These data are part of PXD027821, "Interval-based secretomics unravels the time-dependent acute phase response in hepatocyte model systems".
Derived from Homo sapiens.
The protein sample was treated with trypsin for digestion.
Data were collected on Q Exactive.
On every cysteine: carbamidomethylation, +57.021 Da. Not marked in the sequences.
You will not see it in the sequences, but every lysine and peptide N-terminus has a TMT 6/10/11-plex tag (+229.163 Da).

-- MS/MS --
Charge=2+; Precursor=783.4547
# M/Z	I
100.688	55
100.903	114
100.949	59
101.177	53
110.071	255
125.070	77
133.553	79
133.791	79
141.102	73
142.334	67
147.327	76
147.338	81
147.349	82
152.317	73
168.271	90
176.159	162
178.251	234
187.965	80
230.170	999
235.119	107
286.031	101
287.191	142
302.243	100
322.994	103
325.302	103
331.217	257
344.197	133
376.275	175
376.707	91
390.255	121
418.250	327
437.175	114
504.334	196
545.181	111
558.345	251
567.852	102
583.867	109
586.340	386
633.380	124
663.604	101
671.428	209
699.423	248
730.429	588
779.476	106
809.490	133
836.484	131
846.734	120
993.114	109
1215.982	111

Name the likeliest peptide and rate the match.
TSPALHPEQK
ID confidence: 99%
Competing matches: none in contention

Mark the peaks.
110.07 Imm-H; 230.17 tag ion; 331.22 b1; 376.28 y1; 390.26 a2; 418.25 b2; 504.33 y2; 558.35 a4; 586.34 b4; 633.38 y3; 671.43 a5; 699.42 b5; 730.43 y4; 836.48 b6

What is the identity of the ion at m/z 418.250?
You are looking at b2 at m/z 418.250, which corresponds to the first 2 residues (TS), charge 1+.

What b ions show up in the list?
b1, b2, b4, b5 and b6.